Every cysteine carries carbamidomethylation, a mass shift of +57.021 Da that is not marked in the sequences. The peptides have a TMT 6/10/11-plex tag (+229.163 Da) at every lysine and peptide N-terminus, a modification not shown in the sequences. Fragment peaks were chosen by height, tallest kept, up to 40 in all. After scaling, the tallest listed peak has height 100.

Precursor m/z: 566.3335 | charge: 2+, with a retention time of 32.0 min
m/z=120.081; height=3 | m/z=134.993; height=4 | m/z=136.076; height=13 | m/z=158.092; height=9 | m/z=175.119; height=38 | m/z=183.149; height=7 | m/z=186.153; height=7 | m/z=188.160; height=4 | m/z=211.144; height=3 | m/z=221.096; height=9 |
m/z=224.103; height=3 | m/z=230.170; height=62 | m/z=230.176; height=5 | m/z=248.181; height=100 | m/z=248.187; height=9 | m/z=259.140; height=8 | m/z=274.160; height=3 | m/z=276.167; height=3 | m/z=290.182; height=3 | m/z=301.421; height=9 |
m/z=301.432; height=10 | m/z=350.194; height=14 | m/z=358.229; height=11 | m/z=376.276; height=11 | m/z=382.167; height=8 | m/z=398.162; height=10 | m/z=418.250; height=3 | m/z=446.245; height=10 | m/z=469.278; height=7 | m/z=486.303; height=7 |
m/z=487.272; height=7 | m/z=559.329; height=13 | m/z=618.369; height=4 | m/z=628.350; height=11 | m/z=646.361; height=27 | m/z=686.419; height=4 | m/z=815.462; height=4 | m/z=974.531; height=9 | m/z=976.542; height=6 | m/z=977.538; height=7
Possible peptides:
* SELSPITR (prob. 99%)
PTMs: only the fixed ones
Chemical formula: C46[13C]4H87N12[15N]O16
Calculated monoisotopic mass: 1130.6498 Da
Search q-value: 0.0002
Organism: Mus musculus
Assignments:
intact tag: 230.17
y1: 175.12
b4: 646.36
b3: 559.33
b4-18: 628.35
b2: 446.25
y1-17: 158.09
y2-17: 259.14
y4: 486.30
y4-17: 469.28
y7: 815.46
a4: 618.37
y6: 686.42
a2: 418.25
y2: 276.17

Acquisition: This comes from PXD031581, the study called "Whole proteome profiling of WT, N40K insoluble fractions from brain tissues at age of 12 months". Source organism: Mus musculus. Experimental condition: run type: fraction series; material: hippocampus; time: 12 months of age; extract: RIPA-insoluble fraction (8 M urea, 2% SDS); tmt mix: wild type and N40K transgenic; fraction: 36. Cleavage enzyme: trypsin. The fragmentation method was HCD, and the measurements were made on Q Exactive HF.